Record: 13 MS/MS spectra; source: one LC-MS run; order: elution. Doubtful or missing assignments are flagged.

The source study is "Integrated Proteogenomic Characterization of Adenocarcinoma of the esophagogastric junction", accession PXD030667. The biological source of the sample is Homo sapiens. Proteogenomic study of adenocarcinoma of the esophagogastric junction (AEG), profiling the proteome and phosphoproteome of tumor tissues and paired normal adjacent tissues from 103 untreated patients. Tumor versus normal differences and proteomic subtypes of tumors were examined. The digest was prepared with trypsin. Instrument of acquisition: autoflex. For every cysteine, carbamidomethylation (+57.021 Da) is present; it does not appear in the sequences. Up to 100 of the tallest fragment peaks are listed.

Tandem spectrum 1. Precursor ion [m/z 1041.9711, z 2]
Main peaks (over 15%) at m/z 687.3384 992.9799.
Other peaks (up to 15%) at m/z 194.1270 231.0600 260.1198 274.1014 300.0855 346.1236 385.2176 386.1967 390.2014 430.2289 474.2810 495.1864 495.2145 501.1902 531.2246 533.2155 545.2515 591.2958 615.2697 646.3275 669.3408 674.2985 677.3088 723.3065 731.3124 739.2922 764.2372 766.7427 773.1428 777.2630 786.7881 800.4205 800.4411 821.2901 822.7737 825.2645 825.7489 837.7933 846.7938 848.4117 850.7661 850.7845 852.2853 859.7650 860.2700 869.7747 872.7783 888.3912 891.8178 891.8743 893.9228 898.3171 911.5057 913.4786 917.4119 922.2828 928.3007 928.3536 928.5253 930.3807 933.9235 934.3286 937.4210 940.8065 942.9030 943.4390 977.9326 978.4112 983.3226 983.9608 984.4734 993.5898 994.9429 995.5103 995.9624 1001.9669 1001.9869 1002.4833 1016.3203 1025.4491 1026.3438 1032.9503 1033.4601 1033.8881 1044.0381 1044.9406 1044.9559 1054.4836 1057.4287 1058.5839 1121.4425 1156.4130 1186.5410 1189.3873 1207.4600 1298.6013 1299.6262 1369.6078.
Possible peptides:
#1 KATEDEGS[+79.9663]EQKIPEATNR | very strong, 99%
Error: +0.5 ppm; Bond coverage: 10 of 17; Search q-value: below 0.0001
Annotated peaks: 992.9799 = precursor-H3PO4 2+ | 687.3384 = y6 | 1033.4601 = precursor-NH3 2+ | 800.4205 = y7 | 731.3124 = b7 | 545.2515 = b5 | 346.1236 = internal TED | 1032.9503 = precursor-H2O 2+ | 928.5253 = y8 | 669.3408 = y6-H2O | 674.2985 = b6 | 977.9326 = y17 2+ | 1298.6013 = b12-H3PO4 | 1057.4287 = b10-H3PO4 | 430.2289 = b4 | 911.5057 = y8-NH3 | 891.8743 = y15 2+ | 898.3171 = b8

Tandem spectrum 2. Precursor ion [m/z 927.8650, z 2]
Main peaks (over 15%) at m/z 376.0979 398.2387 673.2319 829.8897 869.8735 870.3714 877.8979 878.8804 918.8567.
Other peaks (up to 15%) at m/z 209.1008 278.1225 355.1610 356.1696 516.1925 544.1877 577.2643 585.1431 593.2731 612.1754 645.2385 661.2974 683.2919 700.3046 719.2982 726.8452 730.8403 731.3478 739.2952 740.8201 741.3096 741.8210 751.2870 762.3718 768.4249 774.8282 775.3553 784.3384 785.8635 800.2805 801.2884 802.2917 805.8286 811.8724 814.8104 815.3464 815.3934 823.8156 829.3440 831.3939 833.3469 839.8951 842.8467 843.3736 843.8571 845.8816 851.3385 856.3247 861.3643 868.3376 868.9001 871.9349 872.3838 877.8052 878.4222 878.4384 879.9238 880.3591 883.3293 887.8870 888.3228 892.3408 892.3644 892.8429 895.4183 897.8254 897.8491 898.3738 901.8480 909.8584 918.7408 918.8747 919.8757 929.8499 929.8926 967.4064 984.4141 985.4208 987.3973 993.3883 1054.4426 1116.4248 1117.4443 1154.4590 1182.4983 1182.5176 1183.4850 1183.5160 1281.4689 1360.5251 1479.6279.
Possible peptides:
#1 AHS[+79.9663]PAEGASVESSS[+79.9663]PGPK | moderate, 70%
#2 AHS[+79.9663]PAEGASVESS[+79.9663]SPGPK | very weak, 20%
#3 AHS[+79.9663]PAEGASVES[+79.9663]SSPGPK | very weak, 10%
The peaks do not settle the modification site.
Annotated peaks for the leading candidate: 878.8804 = precursor-H3PO4 2+ | 376.0979 = b3 | 398.2387 = y4 | 673.2319 = b6 | 918.8567 = precursor-H2O 2+ | 278.1225 = b3-H3PO4 | 1054.4426 = y10 | 544.1877 = b5 | 1479.6279 = y15 | 645.2385 = a6 | 823.8156 = y16 2+ | 868.3376 = y8 | 209.1008 = b2 | 801.2884 = b8 | 739.2952 = y7 | 516.1925 = a5 | 774.8282 = y16-H3PO4 2+ | 967.4064 = y9 | 1182.4983 = y12 | 888.3228 = b9 | 892.3408 = y17 2+ | 843.3736 = y17-H3PO4 2+ | 805.8286 = b17-H3PO4 2+ | 1116.4248 = b11 | 987.3973 = b10 | 883.3293 = y17-H2O 2+ | 683.2919 = y14-NH3 2+ | 355.1610 = internal PAEG | 814.8104 = y16-H2O 2+

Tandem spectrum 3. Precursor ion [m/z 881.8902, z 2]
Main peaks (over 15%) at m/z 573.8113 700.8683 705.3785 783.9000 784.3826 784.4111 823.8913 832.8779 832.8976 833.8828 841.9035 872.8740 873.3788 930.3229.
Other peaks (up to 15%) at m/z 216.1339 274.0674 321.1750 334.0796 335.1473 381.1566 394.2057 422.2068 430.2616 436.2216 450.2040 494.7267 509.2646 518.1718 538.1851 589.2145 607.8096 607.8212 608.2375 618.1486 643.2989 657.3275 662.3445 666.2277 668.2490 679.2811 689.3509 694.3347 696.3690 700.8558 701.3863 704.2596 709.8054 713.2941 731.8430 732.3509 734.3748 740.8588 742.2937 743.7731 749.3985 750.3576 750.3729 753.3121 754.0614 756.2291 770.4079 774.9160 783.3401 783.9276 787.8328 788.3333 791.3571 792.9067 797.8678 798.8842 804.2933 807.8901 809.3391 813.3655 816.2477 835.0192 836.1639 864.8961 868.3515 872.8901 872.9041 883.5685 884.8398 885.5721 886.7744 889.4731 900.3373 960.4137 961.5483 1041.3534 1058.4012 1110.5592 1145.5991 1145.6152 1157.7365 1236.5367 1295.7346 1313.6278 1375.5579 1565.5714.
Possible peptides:
#1 S[+79.9663]PSVS[+79.9663]PSKQPVSTSSK | moderate, 75%
#2 S[+79.9663]PS[+79.9663]VSPSKQPVSTSSK | very weak, 20%
The peaks do not settle the modification site.
Annotated peaks for the leading candidate: 832.8976 = precursor-H3PO4 2+ | 873.3788 = precursor-NH3 2+ | 705.3785 = y7 | 872.8740 = precursor-H2O 2+ | 700.8683 = y14-H3PO4 2+ | 930.3229 = b8 | 321.1750 = y3 | 713.2941 = b13-NH3 2+ | 334.0796 = b3-H2O | 216.1339 = y2-H2O | 740.8588 = y14-H2O 2+ | 960.4137 = b9-H3PO4 | 749.3985 = y15-H3PO4 2+ | 961.5483 = y9 | 509.2646 = y5 | 1145.6152 = y11 | 1058.4012 = b9 | 704.2596 = b7-H3PO4 | 618.1486 = b5 | 607.8212 = y12-H3PO4 2+ | 1041.3534 = b9-NH3

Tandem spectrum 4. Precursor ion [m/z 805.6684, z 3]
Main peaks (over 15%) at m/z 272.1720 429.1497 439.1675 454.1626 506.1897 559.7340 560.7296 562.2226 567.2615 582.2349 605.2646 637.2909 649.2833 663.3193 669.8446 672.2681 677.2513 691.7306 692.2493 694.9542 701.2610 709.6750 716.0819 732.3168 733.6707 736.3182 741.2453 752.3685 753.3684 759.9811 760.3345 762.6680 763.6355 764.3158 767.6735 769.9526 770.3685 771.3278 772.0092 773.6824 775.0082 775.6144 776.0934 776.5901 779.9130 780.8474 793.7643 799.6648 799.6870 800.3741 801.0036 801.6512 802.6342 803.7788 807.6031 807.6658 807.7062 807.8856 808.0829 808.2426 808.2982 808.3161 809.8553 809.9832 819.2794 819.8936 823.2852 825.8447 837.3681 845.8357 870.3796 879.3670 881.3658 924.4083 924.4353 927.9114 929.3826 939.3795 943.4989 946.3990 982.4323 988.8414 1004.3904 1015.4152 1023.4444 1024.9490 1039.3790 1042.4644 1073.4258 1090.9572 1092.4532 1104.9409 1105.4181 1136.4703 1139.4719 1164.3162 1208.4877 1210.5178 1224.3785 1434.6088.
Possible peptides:
#1 HPPDDDLSQDSPEQEASKS[+79.9663]PR | moderate, 80%
#2 HPPDDDLSQDSPEQEAS[+79.9663]KSPR | very weak, 5%
The peaks do not settle the modification site.
Annotated peaks for the leading candidate: 759.9811 = y20 3+ | 560.7296 = b10 2+ | 799.6648 = precursor-H2O 3+ | 439.1675 = y3 | 1090.9572 = y19 2+ | 567.2615 = y4 | 272.1720 = y2 | 562.2226 = b5 | 677.2513 = b6 | 881.3658 = b16 2+ | 1023.4444 = b19-H3PO4 2+ | 982.4323 = y8 | 845.8357 = b15 2+ | 1139.4719 = y20 2+

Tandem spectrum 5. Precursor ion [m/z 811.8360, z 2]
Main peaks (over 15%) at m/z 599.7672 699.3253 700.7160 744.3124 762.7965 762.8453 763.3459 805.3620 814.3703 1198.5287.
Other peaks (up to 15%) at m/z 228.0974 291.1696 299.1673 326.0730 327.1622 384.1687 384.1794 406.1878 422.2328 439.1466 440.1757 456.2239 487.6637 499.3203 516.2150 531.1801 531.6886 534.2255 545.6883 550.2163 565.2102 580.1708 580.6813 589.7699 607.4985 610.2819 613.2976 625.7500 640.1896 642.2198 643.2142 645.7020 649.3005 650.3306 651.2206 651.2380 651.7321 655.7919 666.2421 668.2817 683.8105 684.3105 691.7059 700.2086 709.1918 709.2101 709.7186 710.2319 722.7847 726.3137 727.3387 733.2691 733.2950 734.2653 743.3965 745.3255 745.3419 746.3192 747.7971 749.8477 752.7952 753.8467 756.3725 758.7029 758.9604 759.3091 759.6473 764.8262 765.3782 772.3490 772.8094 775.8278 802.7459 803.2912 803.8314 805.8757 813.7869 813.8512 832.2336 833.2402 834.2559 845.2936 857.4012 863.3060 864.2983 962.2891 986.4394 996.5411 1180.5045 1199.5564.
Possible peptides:
#1 SAS[+79.9663]VPDELGACGHSR | moderate, 65%
#2 S[+79.9663]ASVPDELGACGHSR | very weak, 35%
The peaks do not settle the modification site.
Annotated peaks for the leading candidate: 763.3459 = precursor-H3PO4 2+ isotope | 762.8453 = precursor-H3PO4 2+ | 1198.5287 = y11 | 599.7672 = y11 2+ | 744.3124 = y7 | 327.1622 = b4-H3PO4 | 684.3105 = y13-H3PO4 2+ isotope | 759.3091 = y14-H2O 2+ | 649.3005 = y12 2+ | 857.4012 = y8 | 683.8105 = y13-H3PO4 2+ | 228.0974 = b3-H3PO4 | 456.2239 = y4 | 668.2817 = b7-H3PO4 | 326.0730 = b3 | 986.4394 = y9 | 726.3137 = y7-H2O | 1180.5045 = y11-H2O

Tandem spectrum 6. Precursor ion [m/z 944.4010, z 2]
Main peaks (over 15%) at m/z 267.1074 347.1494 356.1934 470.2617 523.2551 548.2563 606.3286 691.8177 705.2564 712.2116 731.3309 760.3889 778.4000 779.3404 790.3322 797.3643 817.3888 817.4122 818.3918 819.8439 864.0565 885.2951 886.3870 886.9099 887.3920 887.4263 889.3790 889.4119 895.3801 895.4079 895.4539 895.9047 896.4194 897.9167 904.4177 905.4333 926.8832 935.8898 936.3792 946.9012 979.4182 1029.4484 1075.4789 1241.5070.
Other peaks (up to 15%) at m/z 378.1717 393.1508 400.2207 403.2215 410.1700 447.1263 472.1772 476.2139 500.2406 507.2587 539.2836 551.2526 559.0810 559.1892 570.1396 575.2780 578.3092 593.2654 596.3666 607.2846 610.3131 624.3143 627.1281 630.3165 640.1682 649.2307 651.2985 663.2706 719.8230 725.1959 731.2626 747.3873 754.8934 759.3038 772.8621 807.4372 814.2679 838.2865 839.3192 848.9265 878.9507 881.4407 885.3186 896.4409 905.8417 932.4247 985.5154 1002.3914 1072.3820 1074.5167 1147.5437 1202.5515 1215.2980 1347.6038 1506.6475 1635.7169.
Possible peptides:
#1 KSS[+79.9663]TGEASENGLEDIDR | weak, 40%
#2 KS[+79.9663]STGEASENGLEDIDR | very weak, 35%
#3 KSST[+79.9663]GEASENGLEDIDR | very weak, 10%
The peaks do not settle the modification site.
Annotated peaks for the leading candidate: 935.8898 = precursor-NH3 2+ | 895.4079 = precursor-H3PO4 2+ | 817.4122 = y7 | 1241.5070 = b12 | 760.3889 = y6 | 500.2406 = y4-H2O | 1347.6038 = y12 | 1147.5437 = y10

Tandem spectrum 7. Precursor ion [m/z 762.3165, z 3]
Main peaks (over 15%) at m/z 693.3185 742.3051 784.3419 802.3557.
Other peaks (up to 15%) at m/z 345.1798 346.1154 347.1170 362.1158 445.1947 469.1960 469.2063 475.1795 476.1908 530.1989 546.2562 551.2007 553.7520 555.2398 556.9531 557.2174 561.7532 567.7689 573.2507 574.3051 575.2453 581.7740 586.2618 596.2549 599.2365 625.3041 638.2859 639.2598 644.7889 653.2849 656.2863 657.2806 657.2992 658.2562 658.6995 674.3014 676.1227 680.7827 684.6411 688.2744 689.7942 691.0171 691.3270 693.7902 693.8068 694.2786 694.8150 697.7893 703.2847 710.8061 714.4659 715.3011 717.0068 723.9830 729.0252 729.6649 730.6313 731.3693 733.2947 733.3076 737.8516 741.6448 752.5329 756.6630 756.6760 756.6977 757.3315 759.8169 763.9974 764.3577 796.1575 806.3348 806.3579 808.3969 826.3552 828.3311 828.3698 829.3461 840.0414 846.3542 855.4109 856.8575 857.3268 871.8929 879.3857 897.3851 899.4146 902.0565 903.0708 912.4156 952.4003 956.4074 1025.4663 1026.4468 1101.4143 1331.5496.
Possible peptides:
#1 VSEEQTQPPS[+79.9663]PAGAGMSTAM[+15.9949]GR | strong, 95%
Error: -9.8 ppm; Bond coverage: 10 of 21; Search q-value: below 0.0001
Annotated peaks: 742.3051 = y15 2+ | 802.3557 = b7 | 784.3419 = b7-H2O | 693.3185 = y15-H3PO4 2+ | 638.2859 = y6 | 656.2863 = b6-H2O | 573.2507 = b5 | 674.3014 = b6 | 530.1989 = internal PPS[+79.9663]PA | 826.3552 = y8 | 644.7889 = y14-H3PO4 2+ | 729.6649 = precursor-H3PO4 3+ | 657.2806 = b6-NH3 | 561.7532 = y12 2+ | 856.8575 = y17 2+ | 899.4146 = b8 | 897.3851 = y9 | 445.1947 = b4 | 555.2398 = b5-H2O | 733.3076 = y15-H2O 2+ | 469.1960 = y10-NH3 2+ | 871.8929 = y18-H3PO4 2+ | 1331.5496 = b12 | 806.3348 = y16 2+ | 693.7902 = y14 2+ | 879.3857 = y9-H2O

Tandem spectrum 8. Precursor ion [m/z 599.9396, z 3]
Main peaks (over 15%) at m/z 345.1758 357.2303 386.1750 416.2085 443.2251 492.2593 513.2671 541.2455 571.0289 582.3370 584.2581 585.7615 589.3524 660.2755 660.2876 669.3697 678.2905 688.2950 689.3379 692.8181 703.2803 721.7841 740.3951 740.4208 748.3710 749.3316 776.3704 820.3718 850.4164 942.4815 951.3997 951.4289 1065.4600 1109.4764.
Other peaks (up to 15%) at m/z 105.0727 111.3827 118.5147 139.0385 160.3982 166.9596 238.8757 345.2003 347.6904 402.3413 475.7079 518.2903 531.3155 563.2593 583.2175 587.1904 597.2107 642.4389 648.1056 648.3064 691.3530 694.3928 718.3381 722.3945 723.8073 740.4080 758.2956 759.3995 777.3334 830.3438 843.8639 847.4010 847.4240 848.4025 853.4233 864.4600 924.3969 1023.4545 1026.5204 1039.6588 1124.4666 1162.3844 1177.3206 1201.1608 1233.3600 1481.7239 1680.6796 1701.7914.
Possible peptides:
#1 DSM[+15.9949]ALSKMAGTSVY[+79.9663]LK | weak, 55%
Annotated peaks: 689.3379 = y5 | 345.1758 = y5 2+ | 1109.4764 = b11 | 951.4289 = b9 | 648.3064 = b13 2+ | 847.4010 = y7

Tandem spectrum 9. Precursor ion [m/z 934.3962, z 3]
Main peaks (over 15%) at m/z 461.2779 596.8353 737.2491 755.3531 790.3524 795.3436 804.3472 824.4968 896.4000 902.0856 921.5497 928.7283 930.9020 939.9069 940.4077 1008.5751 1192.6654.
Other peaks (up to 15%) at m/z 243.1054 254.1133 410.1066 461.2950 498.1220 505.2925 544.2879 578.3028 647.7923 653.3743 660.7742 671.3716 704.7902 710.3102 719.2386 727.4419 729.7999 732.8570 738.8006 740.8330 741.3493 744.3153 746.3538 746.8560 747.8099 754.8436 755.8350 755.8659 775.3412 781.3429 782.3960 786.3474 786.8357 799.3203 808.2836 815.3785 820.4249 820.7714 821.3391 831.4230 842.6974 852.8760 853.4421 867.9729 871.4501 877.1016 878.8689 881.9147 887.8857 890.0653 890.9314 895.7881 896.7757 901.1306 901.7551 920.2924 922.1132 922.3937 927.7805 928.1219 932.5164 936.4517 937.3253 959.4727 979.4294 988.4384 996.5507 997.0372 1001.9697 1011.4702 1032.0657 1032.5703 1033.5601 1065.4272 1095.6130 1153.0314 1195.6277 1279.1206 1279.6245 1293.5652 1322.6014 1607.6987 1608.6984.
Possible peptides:
#1 DAPERDDPPASAAWS[+79.9663]PVQADVSSAGPK | strong, 90%
Error: -24.0 ppm; Bond coverage: 7 of 26; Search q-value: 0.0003
Annotated peaks: 902.0856 = precursor-H3PO4 3+ isotope | 928.7283 = precursor-NH3 3+ | 896.4000 = y18-NH3 2+ | 790.3524 = y15 2+ | 901.7551 = precursor-H3PO4 3+ | 578.3028 = y12 2+ | 959.4727 = y10 | 754.8436 = y14 2+ | 1001.9697 = y20 2+ | 799.3203 = b7 | 831.4230 = y9 | 781.3429 = y15-H2O 2+ | 1322.6014 = y13 | 1293.5652 = b13

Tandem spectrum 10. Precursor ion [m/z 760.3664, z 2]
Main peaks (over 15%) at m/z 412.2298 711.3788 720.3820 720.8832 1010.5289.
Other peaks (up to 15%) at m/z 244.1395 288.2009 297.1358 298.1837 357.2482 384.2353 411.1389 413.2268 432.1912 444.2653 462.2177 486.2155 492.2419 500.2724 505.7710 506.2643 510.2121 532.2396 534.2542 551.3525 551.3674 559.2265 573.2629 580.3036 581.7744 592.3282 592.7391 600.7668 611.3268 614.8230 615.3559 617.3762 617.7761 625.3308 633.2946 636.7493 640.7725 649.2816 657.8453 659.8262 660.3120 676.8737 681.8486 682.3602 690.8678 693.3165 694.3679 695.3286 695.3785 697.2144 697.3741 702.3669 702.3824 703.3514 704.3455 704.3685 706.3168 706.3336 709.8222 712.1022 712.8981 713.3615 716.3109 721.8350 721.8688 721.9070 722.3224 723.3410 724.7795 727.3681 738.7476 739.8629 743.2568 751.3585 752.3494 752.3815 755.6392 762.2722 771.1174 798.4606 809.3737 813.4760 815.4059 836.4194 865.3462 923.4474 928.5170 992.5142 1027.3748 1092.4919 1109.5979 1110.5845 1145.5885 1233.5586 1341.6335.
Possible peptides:
#1 SRS[+79.9663]VPVSFYEIR | moderate, 65%
#2 S[+79.9663]RSVPVSFYEIR | very weak, 35%
The peaks do not settle the modification site.
Annotated peaks for the leading candidate: 711.3788 = precursor-H3PO4 2+ | 1010.5289 = y8 | 412.2298 = b4-H3PO4 | 751.3585 = precursor-H2O 2+ | 411.1389 = b3 | 288.2009 = y2 | 1109.5979 = y9 | 244.1395 = b2 | 580.3036 = y4 | 706.3336 = b6 | 505.7710 = y8 2+ | 727.3681 = y5 | 695.3785 = b7-H3PO4 | 992.5142 = y8-H2O | 510.2121 = b4

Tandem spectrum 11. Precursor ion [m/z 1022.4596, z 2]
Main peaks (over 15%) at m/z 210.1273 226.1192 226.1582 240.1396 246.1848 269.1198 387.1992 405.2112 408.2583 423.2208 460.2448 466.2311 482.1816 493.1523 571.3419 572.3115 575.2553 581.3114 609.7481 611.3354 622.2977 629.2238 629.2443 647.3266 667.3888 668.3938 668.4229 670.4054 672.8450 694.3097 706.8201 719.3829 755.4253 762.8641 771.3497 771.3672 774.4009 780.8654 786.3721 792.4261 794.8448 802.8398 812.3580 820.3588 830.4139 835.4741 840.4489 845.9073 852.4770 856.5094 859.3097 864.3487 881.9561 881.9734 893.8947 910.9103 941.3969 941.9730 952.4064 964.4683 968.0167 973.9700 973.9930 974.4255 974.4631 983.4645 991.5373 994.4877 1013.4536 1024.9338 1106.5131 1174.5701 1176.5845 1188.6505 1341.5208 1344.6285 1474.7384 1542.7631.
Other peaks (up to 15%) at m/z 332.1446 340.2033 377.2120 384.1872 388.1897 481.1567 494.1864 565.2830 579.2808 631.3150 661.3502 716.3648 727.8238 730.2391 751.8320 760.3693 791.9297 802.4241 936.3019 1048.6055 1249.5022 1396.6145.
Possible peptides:
#1 EKFPEFCSS[+79.9663]PSPPVEVK | weak, 60%
#2 EKFPEFCS[+79.9663]SPSPPVEVK | weak, 40%
The peaks do not settle the modification site.
Annotated peaks for the leading candidate: 668.3938 = y6 | 1013.4536 = precursor-H2O 2+ | 405.2112 = b3 | 820.3588 = y14 2+ | 893.8947 = y15 2+ | 852.4770 = y8 | 571.3419 = y5 | 423.2208 = internal PPVE | 387.1992 = b3-H2O | 755.4253 = y7 | 786.3721 = b14-H3PO4 2+ | 1106.5131 = y10 | 246.1848 = y2 | 771.3672 = y14-H3PO4 2+ | 1249.5022 = y11-NH3 | 377.2120 = a3 | 631.3150 = b5 | 760.3693 = b6-H2O | 388.1897 = b3-NH3

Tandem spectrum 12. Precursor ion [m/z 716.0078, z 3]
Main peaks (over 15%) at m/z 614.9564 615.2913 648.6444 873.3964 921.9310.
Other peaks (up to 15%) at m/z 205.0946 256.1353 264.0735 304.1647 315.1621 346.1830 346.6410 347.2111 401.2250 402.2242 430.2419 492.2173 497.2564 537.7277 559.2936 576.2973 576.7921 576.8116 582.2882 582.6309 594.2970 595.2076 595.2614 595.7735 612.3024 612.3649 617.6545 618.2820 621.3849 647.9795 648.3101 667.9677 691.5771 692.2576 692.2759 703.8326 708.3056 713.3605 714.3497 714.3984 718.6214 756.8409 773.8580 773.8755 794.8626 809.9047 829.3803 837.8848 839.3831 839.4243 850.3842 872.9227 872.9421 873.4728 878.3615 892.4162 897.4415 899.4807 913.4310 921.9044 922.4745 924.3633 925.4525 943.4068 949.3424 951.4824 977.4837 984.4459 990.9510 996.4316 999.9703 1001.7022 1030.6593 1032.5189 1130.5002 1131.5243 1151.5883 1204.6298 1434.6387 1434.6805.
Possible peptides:
#1 FGVPAEGRT[+79.9663]PPPFPGEPWK | very strong, 99%
Error: -3.2 ppm; Bond coverage: 9 of 18; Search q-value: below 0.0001
Annotated peaks: 921.9310 = y16 2+ | 615.2913 = y16 3+ isotope | 614.9564 = y16 3+ | 648.6444 = y17 3+ 2nd isotope | 873.3964 = y15 2+ | 837.8848 = y14 2+ | 692.2759 = internal PAEGRT[+79.9663] | 872.9421 = y16-H3PO4 2+ | 713.3605 = y6 | 576.2973 = y10 2+ | 648.3101 = y17 3+ isotope | 304.1647 = b3 | 1151.5883 = y10 | 647.9795 = y17 3+ | 951.4824 = b18-H3PO4 2+ | 999.9703 = y18 2+ | 897.4415 = b9-H3PO4 | 850.3842 = b16-NH3 2+ | 205.0946 = b2 | 809.9047 = b16-H3PO4 2+ | 913.4310 = y16-NH3 2+ | 756.8409 = b14-H2O 2+ | 829.3803 = y14-NH3 2+ | 922.4745 = y17-H3PO4 2+ | 559.2936 = y4 | 430.2419 = y3 | 401.2250 = b4

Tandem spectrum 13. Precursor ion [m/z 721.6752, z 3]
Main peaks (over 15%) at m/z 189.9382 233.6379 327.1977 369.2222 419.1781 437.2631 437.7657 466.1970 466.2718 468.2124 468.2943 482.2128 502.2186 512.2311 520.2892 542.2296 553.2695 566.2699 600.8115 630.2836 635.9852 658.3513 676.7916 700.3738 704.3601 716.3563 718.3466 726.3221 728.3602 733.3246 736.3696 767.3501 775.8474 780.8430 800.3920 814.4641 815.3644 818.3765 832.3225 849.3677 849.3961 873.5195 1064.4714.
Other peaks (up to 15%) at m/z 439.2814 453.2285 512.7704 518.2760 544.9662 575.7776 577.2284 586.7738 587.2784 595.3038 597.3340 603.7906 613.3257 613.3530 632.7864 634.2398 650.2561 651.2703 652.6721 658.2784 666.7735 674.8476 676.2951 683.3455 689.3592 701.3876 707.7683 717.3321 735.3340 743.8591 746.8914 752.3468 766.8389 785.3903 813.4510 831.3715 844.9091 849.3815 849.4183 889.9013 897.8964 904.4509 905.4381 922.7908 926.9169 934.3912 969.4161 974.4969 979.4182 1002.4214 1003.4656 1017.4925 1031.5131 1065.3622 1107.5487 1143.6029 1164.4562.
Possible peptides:
#1 EAEKS[+79.9663]PQLGLGCLSFPPPR | very strong, 99%
Error: -8.9 ppm; Bond coverage: 8 of 18; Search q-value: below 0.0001
Annotated peaks: 466.2718 = y4 | 700.3738 = y6 | 369.2222 = y3 | 600.8115 = y11 2+ | 502.2186 = b9-NH3 2+ | 800.3920 = b15-H3PO4 2+ | 233.6379 = y4 2+ | 832.3225 = b7-H2O | 482.2128 = b8 2+ | 767.3501 = b14-NH3 2+ | 775.8474 = b14 2+ | 666.7735 = b12-H2O 2+ | 752.3468 = b7-H3PO4 | 844.9091 = y15-NH3 2+ | 518.2760 = b10-H3PO4 2+ | 897.8964 = b16 2+ | 1002.4214 = b9-H2O | 766.8389 = b14-H2O 2+ | 1143.6029 = y10 | 613.3530 = y5 | 683.3455 = y6-NH3 | 587.2784 = b11-H2O 2+ isotope | 849.3815 = b15 2+ | 586.7738 = b11-H2O 2+ | 1017.4925 = y18 2+ | 813.4510 = y7